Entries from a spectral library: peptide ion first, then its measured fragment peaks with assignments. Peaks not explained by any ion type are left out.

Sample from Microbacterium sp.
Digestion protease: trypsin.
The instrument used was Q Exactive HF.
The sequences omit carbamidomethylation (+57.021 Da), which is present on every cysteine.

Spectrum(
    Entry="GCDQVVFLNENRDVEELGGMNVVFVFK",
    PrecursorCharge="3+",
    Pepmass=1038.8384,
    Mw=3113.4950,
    peaks={
    294.181: (1000, "y(2)"),
    1097.574: (901, "y(10)"),
    218.059: (854, "b(2)"),
    540.320: (853, "y(4)"),
    244.093: (646, "int DQ"),
    560.215: (645, "b(5)"),
    333.087: (542, "b(3)"),
    461.146: (477, "b(4)"),
    393.250: (431, "y(3)"),
    343.160: (386, "int DQV"),
    532.223: (228, "a(5)"),
    247.143: (222, "int VF"),
    639.389: (200, "y(5)"),
    1040.561: (195, "y(9)"),
    219.149: (177, "int VF-CO"),
    228.135: (170, "int QV"),
    659.287: (166, "b(6)"),
    1339.710: (164, "y(12)"),
    543.186: (163, "b(5)-NH3"),
    404.123: (159, "int CDQ"),
    642.255: (144, "b(6)-NH3"),
    852.497: (139, "y(7)")
}
)
Estimated confidence: 0.99

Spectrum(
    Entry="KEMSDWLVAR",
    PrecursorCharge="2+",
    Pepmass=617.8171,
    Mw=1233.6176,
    peaks={
    977.491: (1000, "y(8)"),
    1106.527: (825, "y(9)"),
    644.389: (541, "y(5)"),
    846.455: (465, "y(7)"),
    175.119: (423, "y(1)"),
    240.134: (417, "b(2)-H2O"),
    101.108: (213, "a(1)"),
    258.146: (186, "b(2)"),
    759.413: (170, "y(6)"),
    241.117: (144, "b(2)-NH3"),
    458.311: (90, "y(4)"),
    246.157: (88, "y(2)"),
    1088.511: (77, "y(9)-H2O"),
    389.187: (68, "b(3)"),
    171.113: (48, "int VA")
}
)
Estimated confidence: 0.99

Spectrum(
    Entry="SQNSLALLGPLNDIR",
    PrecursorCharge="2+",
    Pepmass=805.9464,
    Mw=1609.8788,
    peaks={
    784.430: (1000, "y(7)"),
    1010.602: (450, "y(9)"),
    175.119: (408, "y(1)"),
    897.515: (385, "y(8)"),
    288.203: (308, "y(2)"),
    216.098: (293, "b(2)"),
    727.408: (108, "y(6)"),
    211.143: (96, "int PL"),
    183.150: (87, "int PL-CO")
}
)
Estimated confidence: 0.99

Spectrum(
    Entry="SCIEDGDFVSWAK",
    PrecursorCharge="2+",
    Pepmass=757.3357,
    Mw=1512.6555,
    peaks={
    248.070: (1000, "b(2)"),
    1153.518: (365, "y(10)"),
    491.261: (259, "y(4)"),
    1024.471: (250, "y(9)"),
    1266.603: (224, "y(11)"),
    220.075: (174, "a(2)"),
    147.113: (167, "y(1)"),
    909.445: (166, "y(8)"),
    218.150: (146, "y(2)"),
    129.103: (133, "y(1)-H2O"),
    120.081: (128, "Imm-F"),
    404.232: (119, "y(3)"),
    246.126: (110, "int CI-CO"),
    1135.511: (104, "y(10)-H2O"),
    130.087: (101, "y(1)-NH3"),
    737.399: (96, "y(6)"),
    361.154: (93, "b(3)"),
    243.134: (58, "int IE"),
    590.329: (54, "y(5)"),
    274.119: (34, "int CI"),
    215.139: (31, "int IE-CO"),
    159.091: (29, "Imm-W"),
    133.043: (24, "Imm-C(cam)"),
    435.150: (19, "int DGDF"),
    320.125: (18, "int GDF")
}
)
Estimated confidence: 0.99

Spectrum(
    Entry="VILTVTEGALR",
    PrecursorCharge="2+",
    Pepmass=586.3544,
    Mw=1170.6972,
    peaks={
    185.165: (1000, "a(2)"),
    86.097: (1000, "Imm-L/I"),
    213.160: (708, "b(2)"),
    959.552: (622, "y(9)"),
    846.466: (455, "y(8)"),
    646.350: (389, "y(6)"),
    745.418: (352, "y(7)"),
    175.119: (178, "y(1)"),
    416.264: (148, "y(4)"),
    409.281: (98, "b(4)-H2O"),
    215.139: (84, "int LT"),
    187.144: (80, "int LT-CO"),
    545.305: (74, "y(5)"),
    102.055: (73, "Imm-E"),
    197.128: (62, "int LT-H2O"),
    941.533: (62, "y(9)-H2O"),
    326.244: (54, "b(3)"),
    173.129: (52, "int TV-CO"),
    427.292: (32, "b(4)"),
    201.124: (32, "int TV"),
    84.045: (25, "Imm-E-H2O"),
    399.294: (19, "a(4)"),
    328.222: (19, "int ILT")
}
)
Estimated confidence: 0.99